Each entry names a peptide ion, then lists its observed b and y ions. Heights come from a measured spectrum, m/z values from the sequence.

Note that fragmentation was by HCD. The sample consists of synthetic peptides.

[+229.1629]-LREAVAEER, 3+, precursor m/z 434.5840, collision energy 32
m/z = 175.119 intensity = 65 label = y1
m/z = 250.181 intensity = 20 label = b2(2+)
m/z = 252.624 intensity = 2 label = y4(2+)
m/z = 304.162 intensity = 89 label = y2
m/z = 314.703 intensity = 14 label = b3(2+)
m/z = 343.254 intensity = 6 label = b1
m/z = 350.221 intensity = 9 label = b4(2+)
m/z = 399.755 intensity = 15 label = b5(2+)
m/z = 433.204 intensity = 14 label = y3
m/z = 480.249 intensity = 2 label = y8(2+)
m/z = 499.795 intensity = 100 label = b7(2+)
m/z = 504.241 intensity = 65 label = y4
m/z = 564.317 intensity = 43 label = b8(2+)
m/z = 603.310 intensity = 24 label = y5
m/z = 674.347 intensity = 15 label = y6
m/z = 798.503 intensity = 4 label = b5
m/z = 803.389 intensity = 11 label = y7
m/z = 869.541 intensity = 4 label = b6
m/z = 998.583 intensity = 3 label = b7

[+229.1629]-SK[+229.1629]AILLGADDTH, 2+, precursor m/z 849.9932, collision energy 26
m/z = 156.077 intensity = 55 label = y1
m/z = 257.124 intensity = 30 label = y2
m/z = 372.151 intensity = 14 label = y3
m/z = 487.178 intensity = 11 label = y4
m/z = 542.878 intensity = 7 label = b6(2+)
m/z = 558.215 intensity = 4 label = y5
m/z = 606.908 intensity = 7 label = b8(2+)
m/z = 615.237 intensity = 31 label = y6
m/z = 664.421 intensity = 32 label = b9(2+)
m/z = 721.935 intensity = 90 label = b10(2+)
m/z = 728.321 intensity = 18 label = y7
m/z = 745.497 intensity = 7 label = b3
m/z = 772.458 intensity = 100 label = b11(2+)
m/z = 858.581 intensity = 23 label = b4
m/z = 971.665 intensity = 28 label = b5
m/z = 1084.749 intensity = 45 label = b6
m/z = 1141.771 intensity = 9 label = b7
m/z = 1212.808 intensity = 14 label = b8
m/z = 1327.835 intensity = 18 label = b9
m/z = 1442.862 intensity = 53 label = b10
m/z = 1543.910 intensity = 46 label = b11

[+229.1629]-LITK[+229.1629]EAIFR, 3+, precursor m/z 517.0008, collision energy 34
m/z = 175.119 intensity = 81 label = y1
m/z = 322.187 intensity = 4 label = y2
m/z = 343.254 intensity = 24 label = b1
m/z = 435.271 intensity = 3 label = y3
m/z = 456.338 intensity = 8 label = b2
m/z = 457.826 intensity = 15 label = b4(2+)
m/z = 496.808 intensity = 7 label = y6(2+)
m/z = 506.309 intensity = 26 label = y4
m/z = 522.347 intensity = 75 label = b5(2+)
m/z = 547.332 intensity = 22 label = y7(2+)
m/z = 557.865 intensity = 100 label = b6(2+)
m/z = 603.874 intensity = 41 label = y8(2+)
m/z = 614.407 intensity = 97 label = b7(2+)
m/z = 635.351 intensity = 4 label = y5
m/z = 687.942 intensity = 50 label = b8(2+)

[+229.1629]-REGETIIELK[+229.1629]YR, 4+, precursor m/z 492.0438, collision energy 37
m/z = 175.119 intensity = 100 label = y1
m/z = 193.639 intensity = 10 label = b1(2+)
m/z = 338.182 intensity = 33 label = y2
m/z = 351.193 intensity = 17 label = b4(2+)
m/z = 401.716 intensity = 23 label = b5(2+)
m/z = 404.766 intensity = 43 label = y4(2+)
m/z = 458.258 intensity = 30 label = b6(2+)
m/z = 469.287 intensity = 33 label = y5(2+)
m/z = 514.801 intensity = 13 label = b7(2+)
m/z = 515.314 intensity = 20 label = b2
m/z = 525.829 intensity = 63 label = y6(2+)
m/z = 543.331 intensity = 60 label = b10(3+)
m/z = 579.322 intensity = 43 label = b8(2+)
m/z = 582.371 intensity = 30 label = y7(2+)
m/z = 597.685 intensity = 23 label = b11(3+)
m/z = 632.895 intensity = 37 label = y8(2+)
m/z = 635.864 intensity = 13 label = b9(2+)

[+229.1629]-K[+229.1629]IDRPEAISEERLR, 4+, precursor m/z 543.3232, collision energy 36
m/z = 175.119 intensity = 35 label = y1
m/z = 222.656 intensity = 19 label = y3(2+)
m/z = 287.177 intensity = 100 label = y4(2+)
m/z = 288.203 intensity = 7 label = y2
m/z = 294.218 intensity = 3 label = b1(2+)
m/z = 324.552 intensity = 2 label = b4(3+)
m/z = 399.917 intensity = 7 label = b6(3+)
m/z = 408.273 intensity = 25 label = b3(2+)
m/z = 423.596 intensity = 3 label = b7(3+)
m/z = 444.304 intensity = 2 label = y3
m/z = 452.585 intensity = 18 label = y11(3+)
m/z = 461.290 intensity = 5 label = b8(3+)
m/z = 486.324 intensity = 12 label = b4(2+)
m/z = 487.275 intensity = 11 label = y8(2+)
m/z = 490.301 intensity = 6 label = b9(3+)
m/z = 533.315 intensity = 44 label = b10(3+)
m/z = 573.347 intensity = 5 label = y4
m/z = 576.330 intensity = 7 label = b11(3+)
m/z = 599.371 intensity = 11 label = b6(2+)
m/z = 600.323 intensity = 27 label = y10(2+)
m/z = 628.363 intensity = 17 label = b12(3+)
m/z = 666.058 intensity = 32 label = b13(3+)
m/z = 678.373 intensity = 8 label = y11(2+)
m/z = 691.432 intensity = 5 label = b8(2+)
m/z = 734.948 intensity = 8 label = b9(2+)
m/z = 789.421 intensity = 3 label = y6
m/z = 799.469 intensity = 32 label = b10(2+)
m/z = 815.539 intensity = 10 label = b3
m/z = 863.991 intensity = 6 label = b11(2+)

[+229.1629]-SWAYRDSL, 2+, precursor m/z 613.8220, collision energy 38
m/z = 132.102 intensity = 17 label = y1
m/z = 219.134 intensity = 14 label = y2
m/z = 317.202 intensity = 36 label = b1
m/z = 447.245 intensity = 31 label = b5(2+)
m/z = 490.262 intensity = 6 label = y4
m/z = 503.282 intensity = 32 label = b2
m/z = 504.759 intensity = 89 label = b6(2+)
m/z = 548.275 intensity = 25 label = b7(2+)
m/z = 574.319 intensity = 100 label = b3
m/z = 653.325 intensity = 10 label = y5
m/z = 724.362 intensity = 16 label = y6
m/z = 737.382 intensity = 44 label = b4
m/z = 910.442 intensity = 31 label = y7

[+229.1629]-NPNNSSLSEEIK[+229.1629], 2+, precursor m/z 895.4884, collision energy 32
m/z = 344.213 intensity = 100 label = b1
m/z = 376.276 intensity = 46 label = y1
m/z = 441.266 intensity = 5 label = b2
m/z = 489.360 intensity = 27 label = y2
m/z = 555.309 intensity = 8 label = b3
m/z = 618.402 intensity = 17 label = y3
m/z = 669.352 intensity = 11 label = b4
m/z = 723.885 intensity = 16 label = y11(2+)
m/z = 747.445 intensity = 10 label = y4
m/z = 756.384 intensity = 8 label = b5
m/z = 834.477 intensity = 27 label = y5
m/z = 843.416 intensity = 10 label = b6
m/z = 947.561 intensity = 11 label = y6
m/z = 956.500 intensity = 10 label = b7
m/z = 1034.593 intensity = 13 label = y7
m/z = 1043.532 intensity = 7 label = b8
m/z = 1121.625 intensity = 12 label = y8
m/z = 1172.574 intensity = 9 label = b9
m/z = 1235.668 intensity = 9 label = y9
m/z = 1301.617 intensity = 19 label = b10
m/z = 1349.711 intensity = 4 label = y10
m/z = 1414.701 intensity = 12 label = b11
m/z = 1446.764 intensity = 53 label = y11

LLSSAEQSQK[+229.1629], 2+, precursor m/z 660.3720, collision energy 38
m/z = 227.175 intensity = 35 label = b2
m/z = 314.207 intensity = 7 label = b3
m/z = 376.276 intensity = 62 label = y1
m/z = 504.334 intensity = 41 label = y2
m/z = 591.366 intensity = 100 label = y3
m/z = 719.425 intensity = 51 label = y4
m/z = 848.468 intensity = 39 label = y5
m/z = 919.505 intensity = 18 label = y6
m/z = 1006.537 intensity = 14 label = y7
m/z = 1093.569 intensity = 27 label = y8

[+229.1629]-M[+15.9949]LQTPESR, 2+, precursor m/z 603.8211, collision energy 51
m/z = 175.119 intensity = 62 label = y1
m/z = 262.151 intensity = 100 label = y2
m/z = 377.206 intensity = 14 label = b1
m/z = 391.194 intensity = 2 label = y3
m/z = 488.246 intensity = 55 label = y4
m/z = 490.290 intensity = 4 label = b2
m/z = 589.294 intensity = 8 label = y5
m/z = 618.348 intensity = 3 label = b3
m/z = 717.353 intensity = 7 label = y6
m/z = 830.437 intensity = 10 label = y7

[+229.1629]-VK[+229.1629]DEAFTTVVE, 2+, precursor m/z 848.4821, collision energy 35
m/z = 148.060 intensity = 12 label = y1
m/z = 247.129 intensity = 25 label = y2
m/z = 329.239 intensity = 14 label = b1
m/z = 501.305 intensity = 44 label = b5(2+)
m/z = 574.839 intensity = 63 label = b6(2+)
m/z = 625.363 intensity = 89 label = b7(2+)
m/z = 675.887 intensity = 100 label = b8(2+)
m/z = 686.497 intensity = 4 label = b2
m/z = 725.421 intensity = 25 label = b9(2+)
m/z = 774.956 intensity = 5 label = b10(2+)
m/z = 801.523 intensity = 11 label = b3
m/z = 930.566 intensity = 9 label = b4
m/z = 1001.603 intensity = 12 label = b5
m/z = 1148.672 intensity = 11 label = b6
m/z = 1249.719 intensity = 5 label = b7
m/z = 1350.767 intensity = 5 label = b8

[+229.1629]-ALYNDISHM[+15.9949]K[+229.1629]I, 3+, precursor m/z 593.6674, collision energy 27
m/z = 301.207 intensity = 5 label = b1
m/z = 387.231 intensity = 100 label = y4(2+)
m/z = 414.291 intensity = 13 label = b2
m/z = 430.747 intensity = 63 label = y5(2+)
m/z = 487.289 intensity = 79 label = y6(2+)
m/z = 489.360 intensity = 51 label = y2
m/z = 544.802 intensity = 5 label = y7(2+)
m/z = 577.355 intensity = 13 label = b3
m/z = 601.824 intensity = 3 label = y8(2+)
m/z = 636.395 intensity = 52 label = y3
m/z = 645.821 intensity = 36 label = b9(2+)
m/z = 683.355 intensity = 2 label = y9(2+)
m/z = 691.398 intensity = 8 label = b4
m/z = 739.897 intensity = 3 label = y10(2+)
m/z = 773.454 intensity = 15 label = y4
m/z = 806.425 intensity = 82 label = b5
m/z = 860.486 intensity = 16 label = y5
m/z = 919.509 intensity = 25 label = b6
m/z = 1006.541 intensity = 32 label = b7